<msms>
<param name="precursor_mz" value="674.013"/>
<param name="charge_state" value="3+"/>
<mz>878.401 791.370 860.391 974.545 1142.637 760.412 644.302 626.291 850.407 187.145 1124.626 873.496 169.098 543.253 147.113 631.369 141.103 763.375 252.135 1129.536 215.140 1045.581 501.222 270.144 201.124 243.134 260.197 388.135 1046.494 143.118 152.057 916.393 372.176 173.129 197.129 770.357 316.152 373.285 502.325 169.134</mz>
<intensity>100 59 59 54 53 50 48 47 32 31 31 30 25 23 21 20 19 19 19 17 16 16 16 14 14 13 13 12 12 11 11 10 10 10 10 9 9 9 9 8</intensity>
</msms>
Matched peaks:
878.401 b7
791.370 b6
860.391 b7-H2O
974.545 y8
1142.637 y10
760.412 y6
644.302 b5
626.291 b5-H2O
850.407 a7
187.145 y3++
1124.626 y10-H2O
873.496 y7
169.098 internal PA
543.253 b4
147.113 y1
631.369 y5
141.103 internal PA-CO
763.375 a6
252.135 internal PAT-H2O
1129.536 b10-H2O
215.140 internal TI
1045.581 y9
501.222 internal IEEE
270.144 internal PAT
201.124 internal VT
243.134 internal IE
260.197 y2
388.135 internal EEE
1046.494 b9
372.176 internal IEE
173.129 internal VT-CO
197.129 internal TI-H2O
316.152 internal DVT
373.285 y3
502.325 y4
Top candidate: (cam)-DRDVTFSPATIEEELIK, probability 65%
Measured neutral mass: 2019.017 Da

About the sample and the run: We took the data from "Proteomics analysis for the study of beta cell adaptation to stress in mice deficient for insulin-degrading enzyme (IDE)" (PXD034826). The sample comes from Mus musculus. Sample conditions: strain: NOD; material: pancreatic islets. Digest: trypsin. What were the spectra measured on? timsTOF. The software merged each recognised isotope cluster into one peak at charge 1.